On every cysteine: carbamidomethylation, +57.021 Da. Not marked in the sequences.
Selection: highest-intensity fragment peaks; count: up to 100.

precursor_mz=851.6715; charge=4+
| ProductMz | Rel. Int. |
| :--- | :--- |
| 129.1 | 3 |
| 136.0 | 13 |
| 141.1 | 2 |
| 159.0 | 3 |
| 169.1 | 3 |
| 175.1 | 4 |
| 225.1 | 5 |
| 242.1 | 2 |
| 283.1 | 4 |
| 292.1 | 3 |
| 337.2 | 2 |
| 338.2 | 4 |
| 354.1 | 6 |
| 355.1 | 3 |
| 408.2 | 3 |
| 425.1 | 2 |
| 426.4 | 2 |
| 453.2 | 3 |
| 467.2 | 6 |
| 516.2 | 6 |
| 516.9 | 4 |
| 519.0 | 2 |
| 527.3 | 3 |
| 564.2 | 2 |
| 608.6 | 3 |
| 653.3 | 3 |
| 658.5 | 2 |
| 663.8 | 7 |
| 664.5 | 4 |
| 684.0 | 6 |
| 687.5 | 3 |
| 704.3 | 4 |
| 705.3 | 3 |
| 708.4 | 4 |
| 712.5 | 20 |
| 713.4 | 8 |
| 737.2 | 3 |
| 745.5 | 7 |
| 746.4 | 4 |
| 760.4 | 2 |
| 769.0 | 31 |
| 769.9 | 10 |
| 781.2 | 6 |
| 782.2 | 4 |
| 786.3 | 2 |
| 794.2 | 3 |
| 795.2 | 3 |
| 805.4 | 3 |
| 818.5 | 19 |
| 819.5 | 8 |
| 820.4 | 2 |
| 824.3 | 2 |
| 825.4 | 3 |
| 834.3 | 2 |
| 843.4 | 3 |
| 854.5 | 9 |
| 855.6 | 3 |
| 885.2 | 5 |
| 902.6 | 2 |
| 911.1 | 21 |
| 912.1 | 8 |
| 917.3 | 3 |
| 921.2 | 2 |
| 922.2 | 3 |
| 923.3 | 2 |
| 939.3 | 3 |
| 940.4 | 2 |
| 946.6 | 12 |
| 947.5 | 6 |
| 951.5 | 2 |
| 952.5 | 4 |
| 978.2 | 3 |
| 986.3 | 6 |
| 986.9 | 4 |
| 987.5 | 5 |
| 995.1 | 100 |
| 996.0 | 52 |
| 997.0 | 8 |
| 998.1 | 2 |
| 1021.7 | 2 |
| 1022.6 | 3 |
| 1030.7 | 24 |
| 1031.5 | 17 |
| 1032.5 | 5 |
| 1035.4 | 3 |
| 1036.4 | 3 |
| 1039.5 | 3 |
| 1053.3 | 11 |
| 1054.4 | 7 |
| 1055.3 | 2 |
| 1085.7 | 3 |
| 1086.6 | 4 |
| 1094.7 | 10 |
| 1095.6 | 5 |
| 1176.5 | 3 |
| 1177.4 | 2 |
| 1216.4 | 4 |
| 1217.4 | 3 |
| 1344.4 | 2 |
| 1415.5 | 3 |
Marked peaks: 995.1 y19++; 769.0 y14++; 1030.7 y20++; 911.1 y17++; 712.5 y13++; 818.5 y15++; 136.0 imm(Y); 946.6 y18++; 1053.3 b10; 1094.7 y21++; 1054.4 b10 M+1; 781.2 b6; 467.2 b4; 225.1 b2; 1216.4 b11; 175.1 y1; 704.3 y6; 338.2 b3; 782.2 b6 M+1; 1035.4 b10-H2O; 939.3 b8; 159.0 imm(W); 1415.5 b13; 1217.4 b11 M+1; 917.3 y8; 834.3 b7-H2O; 1344.4 b12
Sequences that fit:
  SHLEWQASGGYQAPANAVLGGYDNGRPVYVAR | 0.99
Formula: C151H223N45O46 | Theoretical neutral mass: 3402.6494 Da | Precursor mass error: +2.2 ppm | Share of listed intensity explained: 49% | Protein match: Uncharacterized protein (A0A913Y0X3) | Location: 105-136

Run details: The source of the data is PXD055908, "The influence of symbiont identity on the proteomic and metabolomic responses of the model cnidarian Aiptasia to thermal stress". The biological source of the sample is Exaiptasia diaphana. Conditions of this sample: material: host tissue fraction (symbionts removed). Protease: trypsin. Spectra were recorded on Orbitrap Fusion Lumos using HCD fragmentation. Fragments were measured at unit resolution, so match them within 0.5 m/z.